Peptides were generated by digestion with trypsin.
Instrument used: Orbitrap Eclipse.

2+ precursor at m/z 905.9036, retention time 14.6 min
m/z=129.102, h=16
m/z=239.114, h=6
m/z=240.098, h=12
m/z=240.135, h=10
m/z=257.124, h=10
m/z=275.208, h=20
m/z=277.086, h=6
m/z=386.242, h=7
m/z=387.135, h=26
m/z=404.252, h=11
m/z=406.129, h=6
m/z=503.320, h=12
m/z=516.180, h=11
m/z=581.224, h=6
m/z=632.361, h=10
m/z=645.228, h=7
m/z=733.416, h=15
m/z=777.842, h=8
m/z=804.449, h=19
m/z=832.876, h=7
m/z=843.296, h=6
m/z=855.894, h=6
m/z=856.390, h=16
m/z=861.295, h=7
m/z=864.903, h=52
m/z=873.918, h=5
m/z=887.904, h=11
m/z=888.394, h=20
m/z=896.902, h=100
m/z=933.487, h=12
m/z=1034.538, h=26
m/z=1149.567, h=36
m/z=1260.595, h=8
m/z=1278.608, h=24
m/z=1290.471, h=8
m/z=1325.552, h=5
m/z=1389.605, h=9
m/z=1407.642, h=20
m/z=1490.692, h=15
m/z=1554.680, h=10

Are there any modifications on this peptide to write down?
Yes - oxidation on M3.

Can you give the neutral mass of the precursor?
1809.793 Da, i.e. (m/z − 1.00728) × 2.

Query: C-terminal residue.
Lysine, i.e. K.

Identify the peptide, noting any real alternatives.
  QQM(ox)EEDTEATEVEKK, 99%

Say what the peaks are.
129.102	y1-H2O
239.114	b2-H2O
240.098	b2-NH3
257.124	b2
275.208	y2
277.086	int(M(ox)E)
386.242	y3-H2O
387.135	b3-NH3
404.252	y3
406.129	int(M(ox)EE)
503.320	y4
516.180	b4-NH3
632.361	y5
645.228	b5-NH3
733.416	y6
777.842	y13++
804.449	y7
832.876	y14-H2O++
861.295	b7-NH3
896.902	p-H2O++
933.487	y8
1034.538	y9
1149.567	y10
1260.595	y11-H2O
1278.608	y11
1290.471	b11-H2O
1407.642	y12
1490.692	y13-CH4SO
1554.680	y13

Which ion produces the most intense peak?
The annotation at m/z 896.902 is p-H2O++, which stands for the whole peptide after loss of water.